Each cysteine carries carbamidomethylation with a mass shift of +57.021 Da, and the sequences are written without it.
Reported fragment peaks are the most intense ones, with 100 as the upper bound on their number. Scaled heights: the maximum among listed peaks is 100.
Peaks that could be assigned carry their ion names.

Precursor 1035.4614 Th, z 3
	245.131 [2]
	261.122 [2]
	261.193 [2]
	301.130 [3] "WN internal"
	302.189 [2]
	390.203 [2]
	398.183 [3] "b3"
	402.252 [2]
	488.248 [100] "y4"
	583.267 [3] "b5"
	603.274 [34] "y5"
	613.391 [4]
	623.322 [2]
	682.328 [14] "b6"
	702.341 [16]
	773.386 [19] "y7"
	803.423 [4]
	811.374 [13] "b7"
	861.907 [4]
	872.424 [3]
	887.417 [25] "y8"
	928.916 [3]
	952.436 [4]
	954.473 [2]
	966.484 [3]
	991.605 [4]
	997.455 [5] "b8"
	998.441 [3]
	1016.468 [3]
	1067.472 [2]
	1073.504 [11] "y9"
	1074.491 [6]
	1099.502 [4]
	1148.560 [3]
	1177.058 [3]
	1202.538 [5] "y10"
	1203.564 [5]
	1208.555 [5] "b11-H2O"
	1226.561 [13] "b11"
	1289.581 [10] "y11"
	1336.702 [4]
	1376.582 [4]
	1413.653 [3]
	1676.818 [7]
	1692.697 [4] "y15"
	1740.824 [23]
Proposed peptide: NPWGQVEWTGAWSDNSSEWNGIDPSER (confidence 0.60) or NPWGQVEWTGAWSDNSSEWNAVDPSER (confidence 0.30)
The fragments do not clearly separate these candidates.

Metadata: The analysed material came from Danio rerio. Sample conditions: material: regenerating mandible tissue. Digest: trypsin. Instrument | Q Exactive HF. Fragments with a clear isotope pattern were recalculated as singly charged ions.